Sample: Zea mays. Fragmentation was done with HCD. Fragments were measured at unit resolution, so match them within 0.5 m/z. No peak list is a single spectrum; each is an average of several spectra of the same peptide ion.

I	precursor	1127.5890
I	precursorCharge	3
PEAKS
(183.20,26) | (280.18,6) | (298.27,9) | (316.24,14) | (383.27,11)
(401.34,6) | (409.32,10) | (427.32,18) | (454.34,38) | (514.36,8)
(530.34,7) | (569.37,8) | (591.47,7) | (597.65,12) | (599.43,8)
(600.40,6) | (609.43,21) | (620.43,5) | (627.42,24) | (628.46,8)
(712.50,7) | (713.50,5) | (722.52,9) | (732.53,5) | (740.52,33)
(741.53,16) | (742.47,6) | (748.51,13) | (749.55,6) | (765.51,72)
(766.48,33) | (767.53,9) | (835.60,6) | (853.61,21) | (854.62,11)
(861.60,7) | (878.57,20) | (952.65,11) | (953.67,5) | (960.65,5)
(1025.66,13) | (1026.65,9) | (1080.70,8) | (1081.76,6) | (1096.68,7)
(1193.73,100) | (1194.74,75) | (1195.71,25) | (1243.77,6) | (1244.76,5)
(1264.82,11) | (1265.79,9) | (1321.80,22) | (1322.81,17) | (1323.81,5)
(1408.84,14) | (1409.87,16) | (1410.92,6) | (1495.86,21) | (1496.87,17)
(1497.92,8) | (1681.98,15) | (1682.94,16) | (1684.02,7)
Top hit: PISESLIIVQYIDEVWSSGAPAFLPVDAHAR
Probability: 0.99
Formula: C156H238N38O46
Calculated mass: 3379.7452 Da
Intensity explained: 87%
Cleavages seen: 22 of 30
Assigned peaks: y11 (1193.73), y11 iso1 (1194.74), y7 (765.51), y4 (454.34), b7 (740.52), y7 iso1 (766.48), a2 (183.20), b6 (627.42), y13 (1321.80), b6-H2O (609.43), y15 (1495.86), b8 (853.61), y8 (878.57), b4 (427.32), y13 iso1 (1322.81), y15 iso1 (1496.87), y16 iso1 (1682.94), b7 iso1 (741.53), y14 iso1 (1409.87), y16 (1681.98), y14 (1408.84), y9 (1025.66), y15^2 or y7-NH3 (748.51), y11^2 (597.65), b8 iso1 (854.62), y12 (1264.82), y3 (383.27), b9 (952.65), b4-H2O (409.32), b7-H2O (722.52), y9 iso1 (1026.65), b3 (298.27), y12 iso1 (1265.79), a6 (599.43), b5 (514.36), b10 (1080.70), b6 iso1 (628.46), y5 (569.37), y10 (1096.68), a7 (712.50), y8-NH3 (861.60), b3-H2O (280.18), b10 iso1 (1081.76), b11 (1243.77), b8-H2O (835.60), b9 iso1 (953.67), b11 iso1 (1244.76)